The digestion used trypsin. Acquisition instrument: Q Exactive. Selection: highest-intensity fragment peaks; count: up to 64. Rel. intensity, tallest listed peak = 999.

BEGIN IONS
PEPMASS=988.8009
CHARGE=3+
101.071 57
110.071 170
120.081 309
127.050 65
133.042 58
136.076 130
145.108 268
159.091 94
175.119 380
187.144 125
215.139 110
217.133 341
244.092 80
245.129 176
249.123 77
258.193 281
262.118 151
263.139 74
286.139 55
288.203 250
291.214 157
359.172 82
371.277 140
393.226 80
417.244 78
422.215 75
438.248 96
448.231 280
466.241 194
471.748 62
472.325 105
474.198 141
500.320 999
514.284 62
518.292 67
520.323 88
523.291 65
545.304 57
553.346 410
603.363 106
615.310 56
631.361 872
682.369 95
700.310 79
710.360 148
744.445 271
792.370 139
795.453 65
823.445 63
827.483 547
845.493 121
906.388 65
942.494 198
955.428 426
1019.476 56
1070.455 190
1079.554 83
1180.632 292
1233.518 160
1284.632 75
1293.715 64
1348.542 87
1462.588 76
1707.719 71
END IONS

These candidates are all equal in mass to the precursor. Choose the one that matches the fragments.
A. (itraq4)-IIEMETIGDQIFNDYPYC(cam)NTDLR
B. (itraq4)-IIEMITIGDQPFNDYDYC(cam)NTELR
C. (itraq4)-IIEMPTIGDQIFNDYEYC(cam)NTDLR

B, which is (itraq4)-IIEMITIGDQPFNDYDYC(cam)NTELR. A count of matched b and y ions gives 6 for A, 16 for B and 10 for C.

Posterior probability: 99%
Fragment assignments: 101.071 is imm(Q), 120.081 is imm(F), 133.042 is imm(C(cam)), 136.076 is imm(Y), 145.108 is tag ion, 175.119 is y1, 187.144 is int IT-28, 215.139 is int IT, 217.133 is int PF-28, 244.092 is int DQ, 245.129 is int PF, 258.193 is b1, 262.118 is int FN, 286.139 is int IGD, 288.203 is y2, 359.172 is int PFN, 371.277 is b2, 417.244 is y3, 472.325 is a3, 474.198 is int PFND, 500.320 is b3, 518.292 is y4, 603.363 is a4, 615.310 is y5-17, 631.361 is b4, 744.445 is b5, 792.370 is y6, 827.483 is b6-18, 845.493 is b6, 955.428 is y7, 1070.455 is y8, 1233.518 is y9, 1348.542 is y10, 1462.588 is y11